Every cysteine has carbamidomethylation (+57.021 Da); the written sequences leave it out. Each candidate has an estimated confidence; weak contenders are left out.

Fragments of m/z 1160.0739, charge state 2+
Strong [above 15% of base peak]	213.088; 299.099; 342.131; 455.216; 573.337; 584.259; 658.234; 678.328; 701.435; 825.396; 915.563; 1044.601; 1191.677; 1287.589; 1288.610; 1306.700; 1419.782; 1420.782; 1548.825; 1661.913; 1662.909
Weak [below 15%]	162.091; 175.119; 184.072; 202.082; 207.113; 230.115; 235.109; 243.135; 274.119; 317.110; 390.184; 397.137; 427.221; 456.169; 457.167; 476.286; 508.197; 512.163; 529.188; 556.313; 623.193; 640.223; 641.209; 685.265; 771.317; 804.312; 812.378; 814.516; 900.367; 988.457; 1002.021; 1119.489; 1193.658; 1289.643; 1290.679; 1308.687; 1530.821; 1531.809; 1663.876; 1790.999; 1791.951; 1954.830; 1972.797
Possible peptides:
* NSN(deam)PDEIEIDFETLKPSTLR	95%
Theoretical neutral mass: 2318.1278 Da
Explained intensity: 72%
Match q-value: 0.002
Protein: Bromodomain-containing protein 4 (BRD4, O60885)
Species: Homo sapiens
Precursor neutral mass: 2318.133 Da
Interpreted peaks: y1 = 175.119, b2-H2O = 184.072, b2 = 202.082, int N(deam)P = 213.088, int EI = 243.135, b3-H2O = 299.099, b3 = 317.110, int PDE = 342.131, b4-NH3 = 397.137, int PDEI = 455.216, y4 = 476.286, b5-NH3 = 512.163, b5 = 529.188, y5-NH3 = 556.313, y5 = 573.337, int PDEIE = 584.259, b6-H2O = 640.223, b6-NH3 = 641.209, b6 = 658.234, y6 = 701.435, b7 = 771.317, y7 = 814.516, b8 = 900.367, y8 = 915.563, y17²⁺ = 1002.021, y9 = 1044.601, y10 = 1191.677, y11 = 1306.700, y12 = 1419.782, y12 iso1 = 1420.782, y13-H2O = 1530.821, y13-NH3 = 1531.809, y13 = 1548.825, y14 = 1661.913, y14 iso1 = 1662.909

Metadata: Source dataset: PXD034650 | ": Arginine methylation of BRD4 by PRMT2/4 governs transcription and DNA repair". Taxon: Homo sapiens. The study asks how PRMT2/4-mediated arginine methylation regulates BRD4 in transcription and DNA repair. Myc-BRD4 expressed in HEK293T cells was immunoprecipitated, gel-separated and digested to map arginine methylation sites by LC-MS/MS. Conditions of this sample: strain: HEK293T; material: Myc-BRD4 immunoprecipitate gel band; genotype: overexpression of Myc-BRD4. The proteins underwent trypsin digestion. Setup: Orbitrap Fusion Lumos, HCD.